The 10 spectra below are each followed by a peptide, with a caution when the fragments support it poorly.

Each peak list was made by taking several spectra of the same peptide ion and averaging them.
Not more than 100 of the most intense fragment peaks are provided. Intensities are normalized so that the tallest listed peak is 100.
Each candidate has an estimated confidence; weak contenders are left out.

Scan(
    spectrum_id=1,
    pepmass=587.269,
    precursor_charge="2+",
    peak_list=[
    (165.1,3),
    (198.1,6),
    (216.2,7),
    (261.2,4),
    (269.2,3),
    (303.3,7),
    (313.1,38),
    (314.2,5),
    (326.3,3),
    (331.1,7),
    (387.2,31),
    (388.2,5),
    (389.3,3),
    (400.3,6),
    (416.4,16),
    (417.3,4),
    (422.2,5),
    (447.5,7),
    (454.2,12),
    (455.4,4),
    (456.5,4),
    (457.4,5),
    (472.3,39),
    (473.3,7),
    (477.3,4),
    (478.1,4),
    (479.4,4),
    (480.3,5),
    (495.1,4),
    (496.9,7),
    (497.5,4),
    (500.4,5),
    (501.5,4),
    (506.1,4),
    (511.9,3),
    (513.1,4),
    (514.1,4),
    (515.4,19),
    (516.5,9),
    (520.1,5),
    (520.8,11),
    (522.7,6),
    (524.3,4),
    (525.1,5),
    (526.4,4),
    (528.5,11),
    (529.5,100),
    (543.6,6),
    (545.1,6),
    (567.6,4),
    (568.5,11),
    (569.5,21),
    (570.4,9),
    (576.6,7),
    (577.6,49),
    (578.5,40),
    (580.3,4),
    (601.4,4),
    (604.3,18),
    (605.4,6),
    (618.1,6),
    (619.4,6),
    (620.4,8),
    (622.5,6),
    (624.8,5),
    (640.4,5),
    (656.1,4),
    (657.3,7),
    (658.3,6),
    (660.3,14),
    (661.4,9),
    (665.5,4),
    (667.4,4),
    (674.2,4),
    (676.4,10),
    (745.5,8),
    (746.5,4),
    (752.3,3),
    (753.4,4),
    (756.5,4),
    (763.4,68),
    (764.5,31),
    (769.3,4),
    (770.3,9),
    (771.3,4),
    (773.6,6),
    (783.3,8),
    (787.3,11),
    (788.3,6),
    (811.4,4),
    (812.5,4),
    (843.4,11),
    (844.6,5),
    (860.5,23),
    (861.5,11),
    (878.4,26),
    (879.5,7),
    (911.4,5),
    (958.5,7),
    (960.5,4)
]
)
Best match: SKDS(ph)GFPSIR
ID confidence: 0.75
Lower-ranked matches: S(ph)KDSGFPSIR 0.20
Ions assigned under the best match: 472.3 (y4), 619.4 (y5), 676.4 (y6), 843.4 (y7), 216.2 (b2), 331.1 (b3), 454.2 (y4-H2O), 601.4 (y5-H2O), 745.5 (y7-H3PO4), 860.5 (y8-H3PO4), 198.1 (b2-H2O), 313.1 (b3-H2O), 400.3 (b4-H3PO4), 457.4 (b5-H3PO4), 604.3 (b6-H3PO4), 473.3 (y4 M+1), 605.4 (b6-H3PO4 M+1), 746.5 (y7-H3PO4 M+1), 844.6 (y7 M+1), 861.5 (y8-H3PO4 M+1)

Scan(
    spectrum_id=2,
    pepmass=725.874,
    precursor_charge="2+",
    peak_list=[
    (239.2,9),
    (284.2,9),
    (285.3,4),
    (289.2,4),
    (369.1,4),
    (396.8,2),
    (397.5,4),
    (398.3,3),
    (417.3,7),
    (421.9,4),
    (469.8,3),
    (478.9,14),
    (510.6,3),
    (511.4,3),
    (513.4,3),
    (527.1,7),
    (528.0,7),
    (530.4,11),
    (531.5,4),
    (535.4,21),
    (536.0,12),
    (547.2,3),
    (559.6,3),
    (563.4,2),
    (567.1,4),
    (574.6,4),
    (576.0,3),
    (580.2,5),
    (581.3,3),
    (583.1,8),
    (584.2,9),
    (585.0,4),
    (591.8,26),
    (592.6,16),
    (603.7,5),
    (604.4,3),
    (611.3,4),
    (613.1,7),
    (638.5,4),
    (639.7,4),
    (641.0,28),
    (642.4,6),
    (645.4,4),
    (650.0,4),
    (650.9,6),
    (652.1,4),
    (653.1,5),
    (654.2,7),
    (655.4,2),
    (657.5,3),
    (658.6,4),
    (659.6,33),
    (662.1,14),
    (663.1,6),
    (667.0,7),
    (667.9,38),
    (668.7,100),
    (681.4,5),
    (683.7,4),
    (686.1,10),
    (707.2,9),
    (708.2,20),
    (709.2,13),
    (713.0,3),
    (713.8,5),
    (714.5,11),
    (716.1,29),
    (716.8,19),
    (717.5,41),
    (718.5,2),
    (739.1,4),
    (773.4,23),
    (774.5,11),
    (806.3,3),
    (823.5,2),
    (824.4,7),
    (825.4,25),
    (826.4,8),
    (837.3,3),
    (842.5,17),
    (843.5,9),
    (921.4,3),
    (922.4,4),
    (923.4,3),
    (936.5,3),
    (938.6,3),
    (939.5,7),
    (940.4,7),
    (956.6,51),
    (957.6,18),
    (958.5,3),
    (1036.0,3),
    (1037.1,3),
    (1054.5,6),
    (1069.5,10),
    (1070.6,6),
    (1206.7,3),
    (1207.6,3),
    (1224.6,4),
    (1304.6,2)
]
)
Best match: GILINS(ph)NEINRK
ID confidence: 0.99
Lower-ranked matches: none
Molecular formula: C58H104N19O22P
Bond coverage: 9 of 11
From protein: Guanylate cyclase alpha (GCalpha, Q8IHY1)
Ions assigned: 417.3 (y3), 530.4 (y4), 659.6 (y5), 773.4 (y6), 940.4 (y7), 1054.5 (y8), 584.2 (y9++), 641.0 (y10++), 284.2 (b3), 921.4 (b8), 1304.6 (b11), 642.4 (y5-NH3), 842.5 (y7-H3PO4), 922.4 (y7-H2O), 956.6 (y8-H3PO4), 478.9 (y8-H3PO4++), 1069.5 (y9-H3PO4), 535.4 (y9-H3PO4++), 591.8 (y10-H3PO4++), 580.2 (b6-H3PO4), 823.5 (b8-H3PO4), 936.5 (b9-H3PO4), 1206.7 (b11-H3PO4), 716.8 (prec-H2O++), 531.5 (y4 M+1), 774.5 (y6 M+1), 843.5 (y7-H3PO4 M+1), 957.6 (y8-H3PO4 M+1), 1070.6 (y9-H3PO4 M+1)

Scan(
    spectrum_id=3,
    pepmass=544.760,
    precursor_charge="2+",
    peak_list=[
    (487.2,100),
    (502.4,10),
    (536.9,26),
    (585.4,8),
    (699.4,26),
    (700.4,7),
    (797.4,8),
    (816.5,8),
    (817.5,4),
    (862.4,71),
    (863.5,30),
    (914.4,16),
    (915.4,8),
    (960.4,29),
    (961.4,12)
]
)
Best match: KYDT(ph)NVIR
ID confidence: 0.85
Lower-ranked matches: KY(ph)DTNVIR 0.05
Molecular formula: C44H74N13O17P
Bond coverage: 3 of 7
From protein: Guanylate cyclase alpha (GCalpha, Q8IHY1)
Ions assigned under the best match: 797.4 (y6), 960.4 (y7), 914.4 (b7), 699.4 (y6-H3PO4), 862.4 (y7-H3PO4), 816.5 (b7-H3PO4), 700.4 (y6-H3PO4 M+1), 817.5 (b7-H3PO4 M+1), 863.5 (y7-H3PO4 M+1), 915.4 (b7 M+1), 961.4 (y7 M+1)

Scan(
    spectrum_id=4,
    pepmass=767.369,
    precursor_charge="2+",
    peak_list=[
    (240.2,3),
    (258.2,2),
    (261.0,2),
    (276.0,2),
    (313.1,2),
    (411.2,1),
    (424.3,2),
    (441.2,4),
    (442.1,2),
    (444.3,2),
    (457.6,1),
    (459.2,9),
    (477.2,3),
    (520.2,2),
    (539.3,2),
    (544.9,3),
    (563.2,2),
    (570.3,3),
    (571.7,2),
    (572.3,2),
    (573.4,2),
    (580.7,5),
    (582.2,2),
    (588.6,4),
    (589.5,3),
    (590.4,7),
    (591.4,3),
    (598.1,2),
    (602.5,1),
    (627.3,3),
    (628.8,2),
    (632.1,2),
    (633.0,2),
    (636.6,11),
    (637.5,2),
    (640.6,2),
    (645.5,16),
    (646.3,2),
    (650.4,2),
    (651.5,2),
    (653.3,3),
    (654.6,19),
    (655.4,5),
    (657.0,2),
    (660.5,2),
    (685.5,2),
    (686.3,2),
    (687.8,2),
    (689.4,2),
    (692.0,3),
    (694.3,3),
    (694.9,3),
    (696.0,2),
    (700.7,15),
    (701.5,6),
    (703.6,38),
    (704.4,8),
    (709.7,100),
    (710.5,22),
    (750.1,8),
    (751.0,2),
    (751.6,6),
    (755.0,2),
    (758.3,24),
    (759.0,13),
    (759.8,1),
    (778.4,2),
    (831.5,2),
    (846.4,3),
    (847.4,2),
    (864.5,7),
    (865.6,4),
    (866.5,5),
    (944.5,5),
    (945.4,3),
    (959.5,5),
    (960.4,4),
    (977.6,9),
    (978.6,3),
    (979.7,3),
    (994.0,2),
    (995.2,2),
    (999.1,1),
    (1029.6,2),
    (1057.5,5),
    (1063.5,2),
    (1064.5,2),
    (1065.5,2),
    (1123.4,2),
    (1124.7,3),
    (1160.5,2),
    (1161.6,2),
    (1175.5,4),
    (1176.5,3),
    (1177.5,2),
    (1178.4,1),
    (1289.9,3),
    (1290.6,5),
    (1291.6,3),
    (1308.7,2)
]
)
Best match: RS(ph)SKEYILSNEK
ID confidence: 0.80
Lower-ranked matches: RSS(ph)KEYILSNEK 0.20
Ions assigned under the best match: 477.2 (y4), 590.4 (y5), 703.6 (y6), 866.5 (y7), 689.4 (y11++), 539.3 (b4), 831.5 (b6), 944.5 (b7), 1057.5 (b8), 459.2 (y4-H2O), 977.6 (y8-H2O), 441.2 (b4-H3PO4), 570.3 (b5-H3PO4), 846.4 (b7-H3PO4), 959.5 (b8-H3PO4), 1160.5 (b10-H3PO4), 645.5 (b11-H3PO4++), 758.3 (prec-H2O++), 591.4 (y5 M+1), 704.4 (y6 M+1), 847.4 (b7-H3PO4 M+1), 945.4 (b7 M+1), 978.6 (y8-H2O M+1)

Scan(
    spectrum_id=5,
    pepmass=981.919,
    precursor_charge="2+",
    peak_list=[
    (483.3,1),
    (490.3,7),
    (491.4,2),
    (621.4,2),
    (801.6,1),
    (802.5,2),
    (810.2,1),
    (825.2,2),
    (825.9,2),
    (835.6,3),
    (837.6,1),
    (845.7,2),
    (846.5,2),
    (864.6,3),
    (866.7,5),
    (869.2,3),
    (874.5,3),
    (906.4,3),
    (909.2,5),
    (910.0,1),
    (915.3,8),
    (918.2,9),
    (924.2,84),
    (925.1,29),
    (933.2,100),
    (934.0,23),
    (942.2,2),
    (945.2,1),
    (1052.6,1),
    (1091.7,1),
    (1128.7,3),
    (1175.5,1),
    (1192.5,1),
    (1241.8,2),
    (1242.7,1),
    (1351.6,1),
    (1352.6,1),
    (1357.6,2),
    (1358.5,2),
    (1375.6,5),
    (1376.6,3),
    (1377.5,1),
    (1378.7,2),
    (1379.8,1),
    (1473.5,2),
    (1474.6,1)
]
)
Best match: DTHEEFNKSSS(ph)MPFVK
ID confidence: 0.60
Lower-ranked matches: DTHEEFNKS(ph)SSMPFVK 0.20; DTHEEFNKSS(ph)SMPFVK 0.15
Ions assigned under the best match: 490.3 (y4), 924.2 (y15++), 864.6 (y8-H3PO4), 1375.6 (b12-H3PO4), 933.2 (prec-H3PO4++), 491.4 (y4 M+1), 1376.6 (b12-H3PO4 M+1)

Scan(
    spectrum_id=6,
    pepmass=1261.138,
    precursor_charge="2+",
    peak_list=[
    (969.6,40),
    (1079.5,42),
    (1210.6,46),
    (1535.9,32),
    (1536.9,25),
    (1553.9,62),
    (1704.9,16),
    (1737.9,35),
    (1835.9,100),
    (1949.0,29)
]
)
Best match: TGLTSILPDNISVLEPKTDT(ph)VDL
ID confidence: 0.30
Lower-ranked matches: TGLTSILPDNISVLEPKT(ph)DTVDL 0.30
Ions assigned under the best match: 1210.6 (y10), 1835.9 (y16), 1949.0 (y17), 1553.9 (b15), 1737.9 (y16-H3PO4), 1535.9 (b15-H2O), 1079.5 (y9-H2O or b20-H2O++)

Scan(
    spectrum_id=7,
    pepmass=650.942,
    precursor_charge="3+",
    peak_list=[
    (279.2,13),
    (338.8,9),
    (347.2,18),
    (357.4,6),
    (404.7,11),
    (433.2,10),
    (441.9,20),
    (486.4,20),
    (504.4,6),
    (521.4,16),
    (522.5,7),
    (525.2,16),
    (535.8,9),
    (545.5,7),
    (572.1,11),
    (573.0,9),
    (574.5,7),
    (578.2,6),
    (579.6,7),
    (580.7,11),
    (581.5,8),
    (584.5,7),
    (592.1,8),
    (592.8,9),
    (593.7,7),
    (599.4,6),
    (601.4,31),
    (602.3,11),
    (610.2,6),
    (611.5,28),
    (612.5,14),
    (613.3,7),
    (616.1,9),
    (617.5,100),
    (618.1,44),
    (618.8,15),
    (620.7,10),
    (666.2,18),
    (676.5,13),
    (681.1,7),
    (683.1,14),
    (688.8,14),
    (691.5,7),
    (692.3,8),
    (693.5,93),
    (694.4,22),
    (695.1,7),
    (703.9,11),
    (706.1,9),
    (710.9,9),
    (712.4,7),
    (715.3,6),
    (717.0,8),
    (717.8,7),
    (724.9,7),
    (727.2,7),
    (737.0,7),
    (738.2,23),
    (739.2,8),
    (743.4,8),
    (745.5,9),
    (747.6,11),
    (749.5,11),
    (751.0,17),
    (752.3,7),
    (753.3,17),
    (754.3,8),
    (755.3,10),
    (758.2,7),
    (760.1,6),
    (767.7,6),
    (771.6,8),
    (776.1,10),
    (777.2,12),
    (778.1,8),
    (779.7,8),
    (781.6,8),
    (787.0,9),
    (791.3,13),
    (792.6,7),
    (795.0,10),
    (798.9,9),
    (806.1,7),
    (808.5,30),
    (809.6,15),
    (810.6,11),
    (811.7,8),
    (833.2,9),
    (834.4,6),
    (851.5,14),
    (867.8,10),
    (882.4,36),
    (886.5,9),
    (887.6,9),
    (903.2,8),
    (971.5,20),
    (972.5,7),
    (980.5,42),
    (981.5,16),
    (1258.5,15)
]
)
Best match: NNNS(ph)IDLEYDPYTGQK
ID confidence: 0.90
Lower-ranked matches: none
Molecular formula: C80H120N21O34P
Bond coverage: 6 of 15
Ions assigned: 433.2 (y4), 693.5 (y6), 347.2 (y6++), 808.5 (y7), 404.7 (y7++), 971.5 (y8), 486.4 (y8++), 851.5 (b7), 980.5 (b8), 1258.5 (b10), 760.1 (b12++), 903.2 (b15++), 712.4 (y12-H2O++), 525.2 (b5-H3PO4), 882.4 (b8-H3PO4), 441.9 (b8-H3PO4++), 580.7 (b10-H3PO4++), 710.9 (b12-H3PO4++), 751.0 (b12-H2O++), 618.1 (prec-H3PO4+++), 694.4 (y6 M+1), 809.6 (y7 M+1), 972.5 (y8 M+1), 981.5 (b8 M+1)

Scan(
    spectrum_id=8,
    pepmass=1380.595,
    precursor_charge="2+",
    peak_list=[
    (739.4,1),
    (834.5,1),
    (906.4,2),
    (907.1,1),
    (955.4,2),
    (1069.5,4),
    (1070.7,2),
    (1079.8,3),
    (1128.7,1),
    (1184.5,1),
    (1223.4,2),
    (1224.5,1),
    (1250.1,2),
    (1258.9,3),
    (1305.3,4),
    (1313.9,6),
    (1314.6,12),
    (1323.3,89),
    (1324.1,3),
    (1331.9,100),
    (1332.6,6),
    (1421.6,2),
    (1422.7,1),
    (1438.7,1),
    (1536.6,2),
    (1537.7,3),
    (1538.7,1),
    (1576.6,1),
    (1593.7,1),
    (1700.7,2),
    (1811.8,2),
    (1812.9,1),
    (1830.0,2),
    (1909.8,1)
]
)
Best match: C(cam)GSTVITDQYVS(ph)GQDNSEHVVQEK
ID confidence: 0.99
Lower-ranked matches: none
Molecular formula: C110H175N32O47PS
Bond coverage: 5 of 23
From protein: DNA/RNA-binding protein ALBA1 (ALBA1, Q8IAX8)
Ions assigned: 739.4 (y6), 955.4 (y8), 1069.5 (y9), 1184.5 (y10), 1536.6 (y13), 1576.6 (b14), 1438.7 (y13-H3PO4), 1537.7 (y14-H3PO4), 1700.7 (y15-H3PO4), 1223.4 (y22-H3PO4++), 1593.7 (b15-H3PO4), 1258.9 (b23-H3PO4++), 1331.9 (prec-H3PO4++), 1070.7 (y9 M+1), 1538.7 (y14-H3PO4 M+1)

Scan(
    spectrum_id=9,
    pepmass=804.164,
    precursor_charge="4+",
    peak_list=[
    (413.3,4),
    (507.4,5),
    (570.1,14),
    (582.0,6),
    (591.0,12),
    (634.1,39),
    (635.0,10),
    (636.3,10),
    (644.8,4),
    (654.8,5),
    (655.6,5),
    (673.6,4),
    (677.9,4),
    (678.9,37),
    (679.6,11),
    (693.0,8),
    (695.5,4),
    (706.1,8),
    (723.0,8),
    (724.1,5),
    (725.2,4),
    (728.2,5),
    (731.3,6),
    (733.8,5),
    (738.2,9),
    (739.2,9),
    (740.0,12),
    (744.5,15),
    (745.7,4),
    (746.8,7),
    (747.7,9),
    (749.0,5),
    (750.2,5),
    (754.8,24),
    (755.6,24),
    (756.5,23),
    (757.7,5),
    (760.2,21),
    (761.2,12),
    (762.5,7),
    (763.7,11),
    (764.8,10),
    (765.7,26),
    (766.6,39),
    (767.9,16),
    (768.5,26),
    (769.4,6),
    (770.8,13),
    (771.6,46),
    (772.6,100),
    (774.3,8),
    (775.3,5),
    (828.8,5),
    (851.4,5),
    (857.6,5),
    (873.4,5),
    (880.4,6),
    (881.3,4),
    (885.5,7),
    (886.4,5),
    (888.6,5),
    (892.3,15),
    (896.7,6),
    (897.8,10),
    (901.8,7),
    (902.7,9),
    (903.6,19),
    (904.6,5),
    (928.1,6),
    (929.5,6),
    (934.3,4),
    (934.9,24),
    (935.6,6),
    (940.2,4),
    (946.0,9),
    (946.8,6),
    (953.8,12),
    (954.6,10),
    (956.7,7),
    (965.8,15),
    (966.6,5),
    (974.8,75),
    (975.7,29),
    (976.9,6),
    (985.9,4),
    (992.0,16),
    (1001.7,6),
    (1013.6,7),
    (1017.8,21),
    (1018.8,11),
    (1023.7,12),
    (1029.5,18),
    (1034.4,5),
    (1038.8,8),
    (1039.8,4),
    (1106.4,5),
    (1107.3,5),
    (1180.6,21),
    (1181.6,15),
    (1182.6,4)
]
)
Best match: KLHKHEEVHKPEEFHKPEEFHKHEK
ID confidence: 0.99
Lower-ranked matches: none
Molecular formula: C146H217N43O40
Bond coverage: 7 of 24
Ions assigned: 1180.6 (y9), 591.0 (y9++), 974.8 (y15++), 771.6 (y18+++), 946.0 (y22+++), 507.4 (b4), 902.7 (b7), 570.1 (b9++), 634.1 (b10++), 953.8 (b15++), 636.3 (b15+++), 1017.8 (b16++), 678.9 (b16+++), 1029.5 (y24+++ or y16-H2O++), 1181.6 (y9 M+1)

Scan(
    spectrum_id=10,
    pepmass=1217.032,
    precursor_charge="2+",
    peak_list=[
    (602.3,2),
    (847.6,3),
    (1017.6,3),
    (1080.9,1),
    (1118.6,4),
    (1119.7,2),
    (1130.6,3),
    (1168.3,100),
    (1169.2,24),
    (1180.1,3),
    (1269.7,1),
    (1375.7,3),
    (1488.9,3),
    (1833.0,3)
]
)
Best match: RYS(ph)DTLELNMLNNNMGPNEK
ID confidence: 0.65
Lower-ranked matches: RYSDT(ph)LELNMLNNNMGPNEK 0.15; RY(ph)SDTLELNMLNNNMGPNEK 0.10
Ions assigned under the best match: 1017.6 (y9), 1130.6 (y10), 1375.7 (y12), 1488.9 (y13), 602.3 (b4), 847.6 (b7-H3PO4), 1168.3 (prec-H3PO4++)

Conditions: organism=Plasmodium falciparum. Fragment ions were generated by CID. Expect fragment mass errors of up to 0.5 m/z.